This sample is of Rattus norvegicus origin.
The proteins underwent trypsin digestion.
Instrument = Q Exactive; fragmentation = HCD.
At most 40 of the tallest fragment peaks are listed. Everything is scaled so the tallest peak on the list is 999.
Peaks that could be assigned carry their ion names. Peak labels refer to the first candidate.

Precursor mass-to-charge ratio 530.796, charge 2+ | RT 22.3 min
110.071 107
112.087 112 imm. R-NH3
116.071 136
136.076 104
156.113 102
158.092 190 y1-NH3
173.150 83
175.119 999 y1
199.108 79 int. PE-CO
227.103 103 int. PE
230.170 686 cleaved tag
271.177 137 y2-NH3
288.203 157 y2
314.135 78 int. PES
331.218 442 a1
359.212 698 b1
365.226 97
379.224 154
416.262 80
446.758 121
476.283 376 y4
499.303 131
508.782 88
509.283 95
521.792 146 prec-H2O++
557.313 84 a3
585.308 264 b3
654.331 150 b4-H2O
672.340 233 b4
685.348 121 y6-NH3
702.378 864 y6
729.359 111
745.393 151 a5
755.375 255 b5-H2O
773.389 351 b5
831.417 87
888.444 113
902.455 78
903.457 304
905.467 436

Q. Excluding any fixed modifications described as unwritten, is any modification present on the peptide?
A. Yes, the peptide bears a TMT 6/10/11-plex tag on the N-terminus.

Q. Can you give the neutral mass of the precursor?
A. Taking the proton mass 1.00728 off the m/z and then multiplying by 2 gives 1059.577 Da.

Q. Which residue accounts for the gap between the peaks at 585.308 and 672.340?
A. gap=87.032; residue=serine (S); residue mass=87.032

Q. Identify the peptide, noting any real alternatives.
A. (tmt)-EPESTLR, 0.95

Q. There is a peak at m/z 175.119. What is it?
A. m/z 175.119 = y1; the last residue (R), charge 1+.

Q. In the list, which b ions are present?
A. b1, b3, b4 and b5.

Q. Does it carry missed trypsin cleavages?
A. The peptide contains none.